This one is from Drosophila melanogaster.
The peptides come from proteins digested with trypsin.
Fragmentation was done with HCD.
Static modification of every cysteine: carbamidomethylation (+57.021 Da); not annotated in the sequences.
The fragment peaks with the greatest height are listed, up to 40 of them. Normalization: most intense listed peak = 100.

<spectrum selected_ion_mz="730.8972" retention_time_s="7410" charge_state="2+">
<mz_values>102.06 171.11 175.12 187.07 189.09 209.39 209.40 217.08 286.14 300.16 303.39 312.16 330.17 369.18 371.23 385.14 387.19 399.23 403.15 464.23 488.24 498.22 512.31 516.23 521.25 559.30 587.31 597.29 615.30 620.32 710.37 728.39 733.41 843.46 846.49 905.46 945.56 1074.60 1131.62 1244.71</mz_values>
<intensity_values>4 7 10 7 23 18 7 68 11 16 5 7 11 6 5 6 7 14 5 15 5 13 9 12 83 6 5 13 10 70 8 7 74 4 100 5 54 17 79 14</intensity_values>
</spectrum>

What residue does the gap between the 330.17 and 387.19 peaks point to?
Observed difference: 57.02. Matching residue: glycine (G). Residue mass: 57.02.

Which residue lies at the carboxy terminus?
Arginine, written R.

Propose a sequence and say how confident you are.
SEIGEVLLVGGMTR
Reliability: very high
Other candidates: none found

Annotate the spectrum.
  102.06 imm(E)
  171.11 internal-IG
  175.12 y1
  187.07 internal-GE
  189.09 a2
  217.08 b2
  286.14 internal-GEV
  300.16 internal-EIG
  312.16 b3-18
  330.17 b3
  369.18 b4-18
  387.19 b4
  399.23 internal-IGEV
  464.23 y4
  488.24 a5
  498.22 b5-18
  516.23 b5
  521.25 y5
  587.31 a6
  597.29 b6-18
  615.30 b6
  620.32 y6
  710.37 b7-18
  728.39 b7
  733.41 y7
  846.49 y8
  945.56 y9
  1074.60 y10
  1131.62 y11
  1244.71 y12

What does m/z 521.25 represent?
The peak at m/z 521.25 belongs to y5, i.e. the last 5 residues (GGMTR), charge 1+.

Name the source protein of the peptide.
Heat shock 70 kDa protein cognate 5 (Hsc70-5, P29845), residues 378 to 391.

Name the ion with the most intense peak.
m/z 846.49 is identified as y8, representing the last 8 residues (LLVGGMTR), charge 1+.